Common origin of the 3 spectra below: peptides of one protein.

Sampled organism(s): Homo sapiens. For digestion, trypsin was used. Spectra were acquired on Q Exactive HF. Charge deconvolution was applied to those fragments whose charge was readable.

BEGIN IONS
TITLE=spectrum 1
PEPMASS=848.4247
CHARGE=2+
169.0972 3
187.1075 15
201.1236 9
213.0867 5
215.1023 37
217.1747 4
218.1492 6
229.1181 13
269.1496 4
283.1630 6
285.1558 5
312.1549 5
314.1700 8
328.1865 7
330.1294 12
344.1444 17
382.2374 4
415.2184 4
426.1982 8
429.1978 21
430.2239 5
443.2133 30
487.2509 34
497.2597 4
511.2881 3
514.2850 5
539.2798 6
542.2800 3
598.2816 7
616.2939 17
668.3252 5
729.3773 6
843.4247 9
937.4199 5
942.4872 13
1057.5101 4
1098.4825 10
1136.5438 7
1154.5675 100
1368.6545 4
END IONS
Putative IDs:
  VDIDVPDVNIEGPDAK, probability 90%
  VDVDIPDVNIEGPDAK, probability 5%
More than one sequence is compatible with the scan.
Ion assignments, assuming the first: a2 (187.1075); y2-17 (201.1236); internal-PD (213.0867); b2 (215.1023); y2 (218.1492); internal-DI (229.1181); internal-DVP (312.1549); b3 (328.1865); internal-DID (344.1444); a4 (415.2184); internal-PDVN (426.1982); b4 (443.2133); y5 (487.2509); a5 (514.2850); internal-PDVNI (539.2798); b5 (542.2800); y6-18 (598.2816); y6 (616.2939); internal-PDVNIE (668.3252); y7 (729.3773); y8 (843.4247); y9 (942.4872); y10 (1057.5101); y11 (1154.5675); y13 (1368.6545)

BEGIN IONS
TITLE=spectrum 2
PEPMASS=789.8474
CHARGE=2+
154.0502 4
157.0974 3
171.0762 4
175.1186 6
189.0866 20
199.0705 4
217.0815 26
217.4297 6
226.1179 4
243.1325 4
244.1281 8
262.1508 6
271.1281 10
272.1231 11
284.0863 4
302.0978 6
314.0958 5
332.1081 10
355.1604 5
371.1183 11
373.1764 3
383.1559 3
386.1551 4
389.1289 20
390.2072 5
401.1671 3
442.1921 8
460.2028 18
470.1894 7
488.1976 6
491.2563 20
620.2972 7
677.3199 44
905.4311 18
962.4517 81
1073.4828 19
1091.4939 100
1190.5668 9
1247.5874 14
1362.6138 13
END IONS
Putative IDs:
  SEDGVEGDLGETQSR, probability 99%
Ion assignments: internal-GV (157.0974); y1 (175.1186); a2 (189.0866); b2-18 (199.0705); b2 (217.0815); y2 (262.1508); internal-DGV (272.1231); internal-EDG-18 (284.0863); internal-EDG (302.0978); b3-18 (314.0958); b3 (332.1081); b4-18 (371.1183); b4 (389.1289); y3 (390.2072); internal-EDGV (401.1671); a5 (460.2028); b5-18 (470.1894); b5 (488.1976); y4 (491.2563); y5 (620.2972); y6 (677.3199); y8 (905.4311); y9 (962.4517); y10-18 (1073.4828); y10 (1091.4939); y11 (1190.5668); y12 (1247.5874); y13 (1362.6138)

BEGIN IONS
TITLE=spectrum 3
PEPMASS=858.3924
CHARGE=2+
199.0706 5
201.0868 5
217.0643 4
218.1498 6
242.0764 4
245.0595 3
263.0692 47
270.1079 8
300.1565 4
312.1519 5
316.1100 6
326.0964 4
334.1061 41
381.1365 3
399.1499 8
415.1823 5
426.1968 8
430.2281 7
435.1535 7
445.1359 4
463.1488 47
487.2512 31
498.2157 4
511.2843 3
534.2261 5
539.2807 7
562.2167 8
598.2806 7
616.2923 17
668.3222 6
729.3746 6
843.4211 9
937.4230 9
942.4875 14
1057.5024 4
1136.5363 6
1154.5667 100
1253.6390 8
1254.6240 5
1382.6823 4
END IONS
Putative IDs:
  M[Oxidation]DAEVPDVNIEGPDAK, probability 99%
Ion assignments: b2-64 (199.0706); internal-AE (201.0868); y2 (218.1498); b2-18 (245.0595); b2 (263.0692); b3-64 (270.1079); internal-AEV (300.1565); b3 (334.1061); b4-64 (399.1499); internal-DAEV (415.1823); internal-PDVN (426.1968); y4 (430.2281); a4 (435.1535); b4-18 (445.1359); b4 (463.1488); y5 (487.2512); b5-64 (498.2157); a5 (534.2261); internal-PDVNI (539.2807); b5 (562.2167); y6-18 (598.2806); y6 (616.2923); internal-PDVNIE (668.3222); y7 (729.3746); y8 (843.4211); y9 (942.4875); y11 (1154.5667); y12 (1253.6390); y13 (1382.6823)

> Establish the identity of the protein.
Neuroblast differentiation-associated protein AHNAK (AHNAK, Q09666).